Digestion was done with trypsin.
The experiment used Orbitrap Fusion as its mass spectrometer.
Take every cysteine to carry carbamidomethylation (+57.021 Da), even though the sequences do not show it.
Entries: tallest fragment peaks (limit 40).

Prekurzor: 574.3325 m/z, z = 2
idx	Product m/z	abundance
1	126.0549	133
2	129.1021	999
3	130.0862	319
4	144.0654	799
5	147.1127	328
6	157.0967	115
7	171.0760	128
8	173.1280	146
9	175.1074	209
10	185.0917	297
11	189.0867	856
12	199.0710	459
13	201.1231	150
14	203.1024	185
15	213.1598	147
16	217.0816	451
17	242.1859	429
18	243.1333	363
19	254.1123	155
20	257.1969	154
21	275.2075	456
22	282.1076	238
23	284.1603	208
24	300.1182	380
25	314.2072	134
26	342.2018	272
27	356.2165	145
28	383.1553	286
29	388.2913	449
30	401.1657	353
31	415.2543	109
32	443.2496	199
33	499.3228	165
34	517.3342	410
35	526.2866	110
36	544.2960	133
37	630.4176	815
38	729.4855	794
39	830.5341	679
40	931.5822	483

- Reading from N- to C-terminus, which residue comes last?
  Lysine, symbol K.

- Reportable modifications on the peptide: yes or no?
  No reportable modification.

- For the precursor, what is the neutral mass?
  The value is 1146.650 Da, the product of (m/z − 1.00728) and 2.

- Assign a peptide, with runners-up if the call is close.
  {"DTTTVLELKK": "confident"}

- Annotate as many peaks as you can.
  y1: 147.1127
y2: 275.2075
y3: 388.2913
y4: 517.3342
y5: 630.4176
y6: 729.4855
y7: 830.5341
y8: 931.5822
b2: 217.0816
y1-18: 129.1021
y1-17: 130.0862
y2-18: 257.1969
y4-18: 499.3228
b2-18: 199.0710
b3-18: 300.1182
b4-18: 401.1657
a2: 189.0867
internal-TV-28: 173.1280
internal-TT-28: 175.1074
internal-TT-18: 185.0917
internal-TV: 201.1231
internal-TT: 203.1024
internal-VL: 213.1598
internal-LK: 242.1859
internal-LE: 243.1333
internal-TVL: 314.2072
internal-VLE: 342.2018
internal-LEL: 356.2165
internal-TTVL: 415.2543
internal-TVLE: 443.2496

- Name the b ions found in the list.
  b2.

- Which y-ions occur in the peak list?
  y1, y2, y3, y4, y5, y6, y7 and y8.